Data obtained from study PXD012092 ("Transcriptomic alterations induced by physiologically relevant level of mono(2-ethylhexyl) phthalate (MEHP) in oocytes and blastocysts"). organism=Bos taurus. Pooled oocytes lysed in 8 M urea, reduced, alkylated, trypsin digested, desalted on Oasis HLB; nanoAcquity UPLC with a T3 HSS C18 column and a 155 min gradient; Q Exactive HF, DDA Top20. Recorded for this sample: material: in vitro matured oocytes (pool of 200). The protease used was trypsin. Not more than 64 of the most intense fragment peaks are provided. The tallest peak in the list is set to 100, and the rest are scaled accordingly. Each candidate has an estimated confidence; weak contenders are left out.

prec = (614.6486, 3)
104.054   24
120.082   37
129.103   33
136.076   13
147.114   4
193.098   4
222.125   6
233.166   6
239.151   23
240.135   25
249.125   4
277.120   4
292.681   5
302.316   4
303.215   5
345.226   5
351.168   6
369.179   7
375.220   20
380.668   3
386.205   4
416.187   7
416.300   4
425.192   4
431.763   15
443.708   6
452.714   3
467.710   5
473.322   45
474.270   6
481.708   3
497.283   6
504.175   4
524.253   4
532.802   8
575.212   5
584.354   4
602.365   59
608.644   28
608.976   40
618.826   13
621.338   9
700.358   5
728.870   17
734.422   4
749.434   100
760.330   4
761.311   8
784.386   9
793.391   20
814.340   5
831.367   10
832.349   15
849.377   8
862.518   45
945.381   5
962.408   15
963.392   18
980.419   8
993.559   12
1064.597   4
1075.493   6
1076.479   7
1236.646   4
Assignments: 147.11 y1 +K, 303.22 y2 +R, 416.30 y3 +L, 473.32 y4 +G, 602.37 y5 +E, 749.43 y6 +F, 375.22 y6 2+, 862.52 y7 +L, 431.76 y7 2+, 993.56 y8 +M, 497.28 y8 2+, 1064.60 y9 +A, 532.80 y9 2+, 1236.65 y11 +GD, 618.83 y11 2+, 700.36 y12 2+ +Y, 728.87 y13 2+ +G, 793.39 y14 2+ +E, 386.21 b3 +QKE, 849.38 b8, 425.19 b8 2+, 980.42 b9 +M, 129.10 y1-H2O, 584.35 y5-H2O, 292.68 y5-H2O 2+, 784.39 y14-H2O 2+, 239.15 b2-H2O, 240.14 b2-NH3, 369.18 b3-NH3, 760.33 b7-H2O, 761.31 b7-NH3, 380.67 b7-H2O 2+, 831.37 b8-H2O, 832.35 b8-NH3, 416.19 b8-H2O 2+, 962.41 b9-H2O, 963.39 b9-NH3, 481.71 b9-H2O 2+, 1075.49 b10-H2O, 1076.48 b10-NH3, 608.64 parent-H2O 3+, 608.98 parent-NH3 3+, 249.13 internal-FE-CO, 277.12 internal-FE, 104.05 immonium M, 120.08 immonium F, 136.08 immonium Y
Best candidate: QKEGYGDAMLFEGLRK - secure
PTMs: none
Calculated mass: 1840.9142 Da
Mass error: +5.3 ppm
Matched intensity: 90%
From protein: Protein-arginine deiminase (PADI6, A0AAA9TGP5)
Measured neutral mass: 1840.924 Da
Order taken from the database: Q1-K2, G6-D7